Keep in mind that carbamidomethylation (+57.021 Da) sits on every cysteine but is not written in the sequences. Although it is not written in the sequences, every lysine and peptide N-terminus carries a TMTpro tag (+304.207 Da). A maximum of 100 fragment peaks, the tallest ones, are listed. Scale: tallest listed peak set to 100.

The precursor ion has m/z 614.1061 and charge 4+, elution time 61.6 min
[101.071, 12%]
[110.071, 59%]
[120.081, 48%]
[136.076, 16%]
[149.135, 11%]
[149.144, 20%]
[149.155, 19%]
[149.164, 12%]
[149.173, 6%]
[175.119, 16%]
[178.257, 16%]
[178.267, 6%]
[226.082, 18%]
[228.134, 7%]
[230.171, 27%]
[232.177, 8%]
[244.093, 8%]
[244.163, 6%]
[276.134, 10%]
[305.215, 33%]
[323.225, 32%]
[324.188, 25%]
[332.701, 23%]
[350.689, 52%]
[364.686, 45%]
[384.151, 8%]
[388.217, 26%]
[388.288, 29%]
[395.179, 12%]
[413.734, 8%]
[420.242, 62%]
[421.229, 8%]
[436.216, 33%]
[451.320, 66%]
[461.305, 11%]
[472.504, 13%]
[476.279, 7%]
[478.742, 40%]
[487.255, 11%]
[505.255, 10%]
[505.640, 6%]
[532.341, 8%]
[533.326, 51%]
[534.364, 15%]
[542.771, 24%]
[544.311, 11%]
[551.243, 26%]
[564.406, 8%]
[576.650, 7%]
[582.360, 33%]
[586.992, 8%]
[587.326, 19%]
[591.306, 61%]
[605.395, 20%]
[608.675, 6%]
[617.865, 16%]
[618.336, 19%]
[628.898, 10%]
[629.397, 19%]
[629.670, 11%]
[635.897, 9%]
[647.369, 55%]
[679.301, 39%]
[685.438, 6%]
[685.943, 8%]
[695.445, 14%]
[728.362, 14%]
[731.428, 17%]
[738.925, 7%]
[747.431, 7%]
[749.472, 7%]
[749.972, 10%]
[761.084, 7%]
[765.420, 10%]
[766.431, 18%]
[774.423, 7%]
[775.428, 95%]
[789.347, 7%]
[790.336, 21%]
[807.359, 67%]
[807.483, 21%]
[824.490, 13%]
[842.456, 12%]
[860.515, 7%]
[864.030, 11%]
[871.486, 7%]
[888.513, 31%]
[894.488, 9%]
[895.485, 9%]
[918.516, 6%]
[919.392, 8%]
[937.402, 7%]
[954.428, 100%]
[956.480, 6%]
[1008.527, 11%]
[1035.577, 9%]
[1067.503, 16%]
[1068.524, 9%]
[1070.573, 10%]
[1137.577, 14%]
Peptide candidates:
1) GNDHLDQLKEIMK (0.99)
Elemental formula: C89[13C]21H184N22[15N]6O31S
Calculated monoisotopic mass: 2452.3930 Da
Precursor error: +0.9 ppm
Share of listed intensity explained: 25%
Cleavages seen: 11 of 12
Order not fixed by the main ion series: G1-N2
Assignments: 451.320 -> y1 | 591.306 -> b3 | 110.071 -> immonium H | 364.686 -> b4^2 | 478.742 -> b6^2 | 582.360 -> y2 | 305.215 -> whole tag | 542.771 -> b7^2 | 1067.503 -> b7-NH3 | 728.362 -> b4 | 695.445 -> y3 | 824.490 -> y4 | 101.071 -> immonium Q | 628.898 -> y5^2 | 749.972 -> y7^2 M+1 | 421.229 -> b5^2 | 586.992 -> b10^3 | 685.943 -> y6^2 M+1 | 749.472 -> y7^2 | 476.279 -> b2 | 956.480 -> b6 | 685.438 -> y6^2

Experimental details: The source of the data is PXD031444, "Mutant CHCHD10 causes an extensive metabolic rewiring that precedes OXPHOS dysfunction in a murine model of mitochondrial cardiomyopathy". Taxon: Mus musculus. Protease used: trypsin. The instrument was Orbitrap Fusion Lumos, and the fragmentation method was HCD.